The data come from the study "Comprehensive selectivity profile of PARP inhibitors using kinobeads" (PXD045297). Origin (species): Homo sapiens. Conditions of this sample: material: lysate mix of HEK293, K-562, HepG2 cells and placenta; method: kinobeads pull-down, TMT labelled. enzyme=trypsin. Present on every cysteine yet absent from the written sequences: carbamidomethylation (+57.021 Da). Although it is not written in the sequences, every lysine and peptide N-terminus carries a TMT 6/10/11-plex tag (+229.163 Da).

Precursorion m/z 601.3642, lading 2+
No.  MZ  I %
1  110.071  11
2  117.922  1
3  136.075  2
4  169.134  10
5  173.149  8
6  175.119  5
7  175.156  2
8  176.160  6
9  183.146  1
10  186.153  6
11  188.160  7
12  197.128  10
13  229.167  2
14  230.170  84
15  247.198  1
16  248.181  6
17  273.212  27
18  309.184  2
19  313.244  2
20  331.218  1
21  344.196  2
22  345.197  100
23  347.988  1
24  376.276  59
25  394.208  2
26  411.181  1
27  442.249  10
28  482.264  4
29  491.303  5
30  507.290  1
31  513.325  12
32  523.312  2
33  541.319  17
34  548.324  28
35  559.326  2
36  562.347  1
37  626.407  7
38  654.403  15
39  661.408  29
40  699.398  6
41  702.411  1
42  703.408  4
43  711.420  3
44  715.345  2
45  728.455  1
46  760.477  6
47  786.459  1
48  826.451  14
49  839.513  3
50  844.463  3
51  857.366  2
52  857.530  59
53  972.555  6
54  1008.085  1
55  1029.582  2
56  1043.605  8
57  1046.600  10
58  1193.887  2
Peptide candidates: {"DPVLGDK": "99%"}
Mods: only the fixed ones; Precursor error: +1.5 ppm; Bonds covered: 6 of 6; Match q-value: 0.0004; Order taken from the database: none
Peak labels:
376.276,y1
491.303,y2
548.324,y3
661.408,y4
760.477,y5
857.530,y6
345.197,b1
442.249,b2
541.319,b3
654.403,b4
711.420,b5
826.451,b6
839.513,y6-H2O
523.312,b3-H2O
513.325,a3
626.407,a4
169.134,PV-CO internal
197.128,PV internal
482.264,PVLGD internal
230.170,cleaved tag